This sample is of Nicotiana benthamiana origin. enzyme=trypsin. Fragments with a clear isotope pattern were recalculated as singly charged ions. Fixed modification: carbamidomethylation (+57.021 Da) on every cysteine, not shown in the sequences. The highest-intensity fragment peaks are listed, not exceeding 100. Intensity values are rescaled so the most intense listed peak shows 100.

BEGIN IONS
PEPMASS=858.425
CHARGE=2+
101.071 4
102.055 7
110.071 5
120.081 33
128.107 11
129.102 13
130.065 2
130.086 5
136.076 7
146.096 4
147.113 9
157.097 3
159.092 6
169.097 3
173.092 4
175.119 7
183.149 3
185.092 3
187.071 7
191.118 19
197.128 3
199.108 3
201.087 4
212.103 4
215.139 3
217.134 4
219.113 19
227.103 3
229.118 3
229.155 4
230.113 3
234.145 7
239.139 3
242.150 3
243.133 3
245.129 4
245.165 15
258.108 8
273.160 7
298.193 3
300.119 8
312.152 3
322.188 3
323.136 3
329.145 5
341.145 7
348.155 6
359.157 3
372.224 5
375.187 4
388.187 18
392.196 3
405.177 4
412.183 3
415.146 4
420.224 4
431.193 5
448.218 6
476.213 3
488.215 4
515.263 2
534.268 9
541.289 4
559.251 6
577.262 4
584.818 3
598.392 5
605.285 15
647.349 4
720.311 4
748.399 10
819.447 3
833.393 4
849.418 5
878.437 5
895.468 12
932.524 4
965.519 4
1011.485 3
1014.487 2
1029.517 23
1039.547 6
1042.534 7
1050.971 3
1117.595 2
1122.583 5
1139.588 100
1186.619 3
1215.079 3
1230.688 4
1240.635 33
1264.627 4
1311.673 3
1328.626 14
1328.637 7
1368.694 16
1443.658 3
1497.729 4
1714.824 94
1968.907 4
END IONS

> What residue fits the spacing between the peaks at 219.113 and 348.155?
Observed 129.042, residue mass 129.043, matched to glutamate (E).

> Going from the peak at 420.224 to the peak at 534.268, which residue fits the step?
The gap comes to 114.044. The residue that fits is asparagine (N), residue mass 114.043.

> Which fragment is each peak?
y1 +K	147.11
y2 +S	234.15
y3 +W	420.22
y4 +N	534.27
y5 +L	647.35
y6 +T	748.40
y7 +F	895.47
y8 +F	1042.53
y9 +P	1139.59
y10 +T	1240.64
y11 +A	1311.67
y12 +G	1368.69
y13 +E	1497.73
b2 +FA	219.11
b3 +E	348.16
b4 +G	405.18
b5 +A	476.21
b6 +T	577.26
y1-H2O	129.10
y1-NH3	130.09
y7-NH3	878.44
b6-H2O	559.25
a2	191.12
a5	448.22
precursor-H2O++	849.42
int(AT)	173.09
int(EG)	187.07
int(TL-H2O)	197.13
int(TP)	199.11
int(AE)	201.09
int(GAT-H2O)	212.10
int(TL)	215.14
int(PF-CO)	217.13
int(GAT)	230.11
int(PF)	245.13
int(AEG)	258.11
int(AEGA)	329.15
int(EGAT)	359.16
int(PFF)	392.20
int(TLNW)	515.26
imm. E	102.06
imm. F	120.08
imm. W	159.09

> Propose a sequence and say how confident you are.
{"FAEGATPFFTLNWSK": 0.99}

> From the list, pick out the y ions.
y1, y2, y3, y4, y5, y6, y7, y8, y9, y10, y11, y12 and y13.

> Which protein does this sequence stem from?
Photosystem I P700 chlorophyll a apoprotein A1 (psaA, Q3C1H8, Nicotiana sylvestris), residues 254 to 268.

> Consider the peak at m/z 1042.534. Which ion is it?
The ion observed at m/z 1042.534 is y8. It represents the last 8 residues (FFTLNWSK), charge 1+.